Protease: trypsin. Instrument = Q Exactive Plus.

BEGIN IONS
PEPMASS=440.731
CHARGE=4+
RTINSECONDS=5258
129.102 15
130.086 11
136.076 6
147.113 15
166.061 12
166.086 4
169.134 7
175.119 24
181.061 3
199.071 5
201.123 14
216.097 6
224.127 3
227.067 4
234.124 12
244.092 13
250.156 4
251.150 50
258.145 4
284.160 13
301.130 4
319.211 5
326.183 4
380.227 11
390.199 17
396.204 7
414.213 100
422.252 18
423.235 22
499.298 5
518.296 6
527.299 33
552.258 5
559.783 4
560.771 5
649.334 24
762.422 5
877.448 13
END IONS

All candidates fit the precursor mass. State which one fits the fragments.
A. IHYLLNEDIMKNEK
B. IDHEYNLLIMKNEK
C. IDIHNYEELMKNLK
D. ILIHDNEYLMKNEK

A
Matched b and y ions by option: 10 for A, 5 for B, 1 for C and 5 for D.

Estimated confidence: near certain, 99%
Fragment matches: 129.102 y1-18; 130.086 y1-17; 136.076 imm(Y); 147.113 y1; 216.097 NE-28 internal; 244.092 NE internal; 251.150 b2; 258.145 y2-18; 301.130 HY internal; 390.199 y3; 396.204 b3-18; 414.213 b3; 518.296 y4; 527.299 b4; 552.258 y9-17^2+; 560.771 y9^2+; 649.334 y5; 762.422 y6; 877.448 y7